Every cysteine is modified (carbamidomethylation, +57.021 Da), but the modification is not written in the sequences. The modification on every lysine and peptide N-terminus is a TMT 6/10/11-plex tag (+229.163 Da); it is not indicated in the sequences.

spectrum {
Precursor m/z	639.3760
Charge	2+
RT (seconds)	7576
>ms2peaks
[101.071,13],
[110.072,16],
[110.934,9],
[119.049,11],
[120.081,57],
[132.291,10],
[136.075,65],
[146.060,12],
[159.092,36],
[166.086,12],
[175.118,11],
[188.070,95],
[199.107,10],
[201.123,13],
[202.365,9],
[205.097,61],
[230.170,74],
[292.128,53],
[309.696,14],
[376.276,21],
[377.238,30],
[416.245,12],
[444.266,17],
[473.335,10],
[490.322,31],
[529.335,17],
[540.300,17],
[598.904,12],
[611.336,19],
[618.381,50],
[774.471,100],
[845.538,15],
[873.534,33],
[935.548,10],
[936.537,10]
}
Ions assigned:
205.097  y1+
292.128  y2+
377.238  b1+
490.322  b2+
618.381  b3+
774.471  b5+
873.534  b6+
845.538  a6+
201.123  int. IS
101.071  imm Q
120.081  imm F
159.092  imm W
230.170  whole tag
Interpretation: FIQVGVISW
Estimated confidence: secure
PTMs: only the fixed ones
Precursor error: -0.6 ppm
Explained intensity: 57%
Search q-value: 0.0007
Protein: Complement factor B (CFB, A0A8C0RS56)
Protein's organism: Canis lupus
Specificity: one end was not made by the enzyme

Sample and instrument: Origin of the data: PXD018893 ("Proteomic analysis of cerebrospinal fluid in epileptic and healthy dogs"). The material is from Canis lupus familiaris. Sample details: material: cerebrospinal fluid. The digestion used trypsin. The measurements were made on Q Exactive Plus.